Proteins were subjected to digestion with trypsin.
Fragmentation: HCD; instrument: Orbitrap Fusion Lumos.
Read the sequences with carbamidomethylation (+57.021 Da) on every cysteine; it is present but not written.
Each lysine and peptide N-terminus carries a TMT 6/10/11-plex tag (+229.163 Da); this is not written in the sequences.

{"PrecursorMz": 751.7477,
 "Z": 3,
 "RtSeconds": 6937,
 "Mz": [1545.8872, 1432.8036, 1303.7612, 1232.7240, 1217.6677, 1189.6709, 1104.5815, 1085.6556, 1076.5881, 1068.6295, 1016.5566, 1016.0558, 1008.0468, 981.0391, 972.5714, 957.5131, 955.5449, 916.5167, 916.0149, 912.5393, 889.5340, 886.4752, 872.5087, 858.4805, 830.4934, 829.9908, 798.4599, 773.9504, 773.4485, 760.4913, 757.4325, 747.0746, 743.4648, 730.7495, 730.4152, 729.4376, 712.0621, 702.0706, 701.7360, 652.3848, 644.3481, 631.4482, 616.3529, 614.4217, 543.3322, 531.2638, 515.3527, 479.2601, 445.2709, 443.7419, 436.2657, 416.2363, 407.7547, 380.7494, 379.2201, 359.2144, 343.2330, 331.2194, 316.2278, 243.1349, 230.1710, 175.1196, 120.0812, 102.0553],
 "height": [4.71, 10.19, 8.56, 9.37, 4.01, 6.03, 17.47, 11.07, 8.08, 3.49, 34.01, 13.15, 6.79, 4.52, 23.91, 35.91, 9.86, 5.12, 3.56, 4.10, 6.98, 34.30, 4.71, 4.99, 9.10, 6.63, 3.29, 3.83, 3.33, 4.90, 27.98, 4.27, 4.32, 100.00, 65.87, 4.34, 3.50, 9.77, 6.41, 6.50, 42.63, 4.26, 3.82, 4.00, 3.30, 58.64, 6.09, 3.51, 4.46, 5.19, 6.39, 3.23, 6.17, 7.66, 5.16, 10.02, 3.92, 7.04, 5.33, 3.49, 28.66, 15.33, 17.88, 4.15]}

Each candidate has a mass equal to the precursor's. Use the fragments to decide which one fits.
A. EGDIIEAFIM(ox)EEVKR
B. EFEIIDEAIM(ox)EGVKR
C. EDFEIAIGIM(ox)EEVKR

Answer: A

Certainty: secure, 99%
Assigned peaks: 102.06 is imm(E) | 120.08 is imm(F) | 175.12 is y(1) | 230.17 is intact tag | 243.13 is int(IE) | 316.23 is y(3)++ | 331.22 is a(1) | 359.21 is b(1) | 380.75 is y(4)++ | 416.24 is b(2) | 436.27 is y(5)-H2O++ | 445.27 is y(5)++ | 515.35 is y(2)-NH3 | 531.26 is b(3) | 614.42 is y(3)-NH3 | 616.35 is a(4) | 631.45 is y(3) | 644.35 is b(4) | 729.44 is a(5) | 730.42 is precursor-CH4SO+++ | 730.75 is precursor-CH4SO+++ isotope | 743.46 is y(4)-NH3 | 757.43 is b(5) | 760.49 is y(4) | 858.48 is a(6) | 872.51 is y(5)-NH3 | 886.48 is b(6) | 889.53 is y(5) | 957.51 is b(7) | 972.57 is y(6)-CH4SO | 1076.59 is a(8) | 1085.66 is y(7)-CH4SO | 1104.58 is b(8) | 1189.67 is a(9) | 1217.67 is b(9) | 1232.72 is y(8)-CH4SO | 1303.76 is y(9)-CH4SO | 1432.80 is y(10)-CH4SO | 1545.89 is y(11)-CH4SO